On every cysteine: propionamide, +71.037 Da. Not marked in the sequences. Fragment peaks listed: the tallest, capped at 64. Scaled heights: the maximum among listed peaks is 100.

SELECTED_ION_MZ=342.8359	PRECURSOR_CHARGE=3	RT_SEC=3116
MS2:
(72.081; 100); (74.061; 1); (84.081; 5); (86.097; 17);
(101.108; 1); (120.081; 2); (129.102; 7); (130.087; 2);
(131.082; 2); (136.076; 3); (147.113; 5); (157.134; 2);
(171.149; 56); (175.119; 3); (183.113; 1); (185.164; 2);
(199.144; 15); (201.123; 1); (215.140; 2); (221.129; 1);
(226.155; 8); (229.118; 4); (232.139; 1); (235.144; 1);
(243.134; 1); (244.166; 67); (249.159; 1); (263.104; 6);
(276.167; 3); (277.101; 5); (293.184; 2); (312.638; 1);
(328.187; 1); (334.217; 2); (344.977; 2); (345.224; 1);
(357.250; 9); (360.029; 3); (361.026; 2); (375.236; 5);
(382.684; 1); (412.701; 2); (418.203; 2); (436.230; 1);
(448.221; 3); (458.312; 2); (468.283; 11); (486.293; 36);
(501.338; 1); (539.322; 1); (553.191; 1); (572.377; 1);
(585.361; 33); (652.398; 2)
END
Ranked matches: no confident match
Observed mass: 1025.486 Da

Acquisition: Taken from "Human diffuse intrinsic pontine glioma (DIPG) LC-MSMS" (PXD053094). Source organism: Homo sapiens. Sample conditions: material: anti-Flag immunoprecipitate from whole-cell lysate; extract: Flag affinity pull-down, SDS-PAGE gel bands. Proteolytic enzyme: trypsin. How were the spectra acquired? On Q Exactive HF, using HCD.